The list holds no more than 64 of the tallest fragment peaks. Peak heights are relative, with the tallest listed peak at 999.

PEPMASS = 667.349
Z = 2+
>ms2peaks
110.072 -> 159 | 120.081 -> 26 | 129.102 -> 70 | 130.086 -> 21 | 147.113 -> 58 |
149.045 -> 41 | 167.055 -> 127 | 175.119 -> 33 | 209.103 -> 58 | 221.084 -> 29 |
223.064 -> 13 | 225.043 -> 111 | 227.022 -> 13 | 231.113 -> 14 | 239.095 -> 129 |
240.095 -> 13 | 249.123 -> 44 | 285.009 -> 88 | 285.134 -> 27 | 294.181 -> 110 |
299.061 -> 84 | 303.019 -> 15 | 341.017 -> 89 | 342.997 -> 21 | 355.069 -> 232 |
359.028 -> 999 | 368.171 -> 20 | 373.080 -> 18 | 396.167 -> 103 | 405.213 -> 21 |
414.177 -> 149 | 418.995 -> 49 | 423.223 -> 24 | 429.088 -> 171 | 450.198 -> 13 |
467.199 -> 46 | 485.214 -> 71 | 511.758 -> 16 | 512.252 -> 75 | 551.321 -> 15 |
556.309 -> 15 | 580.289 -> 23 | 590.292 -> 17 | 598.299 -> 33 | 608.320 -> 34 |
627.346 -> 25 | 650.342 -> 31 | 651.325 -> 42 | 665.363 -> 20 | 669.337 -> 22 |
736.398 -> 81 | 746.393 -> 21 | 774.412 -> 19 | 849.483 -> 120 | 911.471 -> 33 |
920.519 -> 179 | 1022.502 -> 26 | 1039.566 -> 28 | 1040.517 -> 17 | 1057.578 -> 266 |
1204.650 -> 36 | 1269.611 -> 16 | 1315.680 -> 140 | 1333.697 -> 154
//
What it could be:
1. EFHALANKEFK: 0.99
Formula: C62H92N16O17
Explained intensity: 43%
Cleavages seen: 10 of 10
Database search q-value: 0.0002
Protein match: Putative S-layer domain protein (NCAV_1577, A0A2K5ASX3)
Protein positions: 246-256
Fragment ions:
| m/z | ion |
|---|---|
| 1057.58 | y9 |
| 920.52 | y8 |
| 110.07 | imm(H) |
| 1333.70 | precursor |
| 414.18 | b3 |
| 849.48 | y7 |
| 294.18 | y2 |
| 396.17 | b3-H2O |
| 736.40 | y6 |
| 512.25 | b9-NH3 2+ |
| 485.21 | b4 |
| 129.10 | y1-H2O |
| 147.11 | y1 |
| 467.20 | b4-H2O |
| 249.12 | a2 |
| 651.33 | b6-H2O |
| 1204.65 | y10 |
| 598.30 | b5 |
| 911.47 | b8 |
| 1039.57 | y9-H2O |
| 1022.50 | b9-H2O |
| 120.08 | imm(F) |
| 423.22 | y3 |
| 580.29 | b5-H2O |
| 669.34 | b6 |
| 405.21 | y3-H2O |
| 130.09 | y1-NH3 |
| 665.36 | y5 |
| 1040.52 | b9 |
| 511.76 | b9-H2O 2+ |
| 551.32 | y4 |

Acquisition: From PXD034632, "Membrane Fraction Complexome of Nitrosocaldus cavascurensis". Biological source: Candidatus Nitrosocaldus cavascurensis. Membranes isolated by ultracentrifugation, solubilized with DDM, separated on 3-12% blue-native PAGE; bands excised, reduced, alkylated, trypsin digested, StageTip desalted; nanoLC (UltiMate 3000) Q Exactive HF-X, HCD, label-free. Experimental condition: material: cell membrane fraction; medium: freshwater medium with 1 mM ammonium chloride and 1 mM pyruvate; setting: bioreactor batch culture at 68 °C, pH 7.0; extract: n-dodecyl-beta-D-maltoside solubilized membrane proteins, blue-native PAGE gel bands. Digestion enzyme: trypsin. Where isotope peaks gave a fragment's charge, it was converted to its singly charged m/z.